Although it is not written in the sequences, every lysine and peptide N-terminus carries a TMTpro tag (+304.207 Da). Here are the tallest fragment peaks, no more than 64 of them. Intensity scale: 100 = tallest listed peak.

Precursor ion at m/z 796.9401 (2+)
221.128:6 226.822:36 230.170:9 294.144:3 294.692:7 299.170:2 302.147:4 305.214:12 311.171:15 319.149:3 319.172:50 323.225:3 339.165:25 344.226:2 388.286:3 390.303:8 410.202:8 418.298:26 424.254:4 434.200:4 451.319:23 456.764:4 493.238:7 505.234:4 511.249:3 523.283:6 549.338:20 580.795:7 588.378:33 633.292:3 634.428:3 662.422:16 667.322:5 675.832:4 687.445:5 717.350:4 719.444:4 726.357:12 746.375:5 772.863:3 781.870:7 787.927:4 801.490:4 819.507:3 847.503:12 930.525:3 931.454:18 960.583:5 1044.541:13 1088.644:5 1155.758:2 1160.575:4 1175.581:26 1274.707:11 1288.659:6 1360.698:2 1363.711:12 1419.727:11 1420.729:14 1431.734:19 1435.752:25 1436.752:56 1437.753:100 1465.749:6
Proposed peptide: LMLGQLQADSGR
Conf.: near certain
Alternative assignments: n/a
PTMs: only the fixed ones | Molecular formula: C61[13C]7H118N18[15N]2O21S | Calculated monoisotopic mass: 1591.8677 Da | Error: -1.3 ppm | Share of listed intensity explained: 34% | Cleavages seen: 9 of 11 | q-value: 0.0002 | Neutral mass: 1591.866 Da | Order taken from the database: S10-R12
Peak labels:
* 299.17 = int. LGQ
* 302.15 = y_3-NH3
* 305.21 = tag ion
* 319.17 = y_3
* 390.30 = a_1
* 418.30 = b_1
* 434.20 = y_4
* 505.23 = y_5
* 549.34 = b_2
* 633.29 = y_6
* 634.43 = a_3
* 662.42 = b_3
* 719.44 = b_4
* 746.38 = y_7
* 787.93 = parent-H2O++
* 819.51 = a_5
* 847.50 = b_5
* 931.45 = y_9
* 960.58 = b_6
* 1044.54 = y_10
* 1088.64 = b_7
* 1175.58 = y_11
* 1274.71 = b_9

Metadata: Proteolysis was carried out with trypsin. For these measurements the instrument was Orbitrap Fusion Lumos.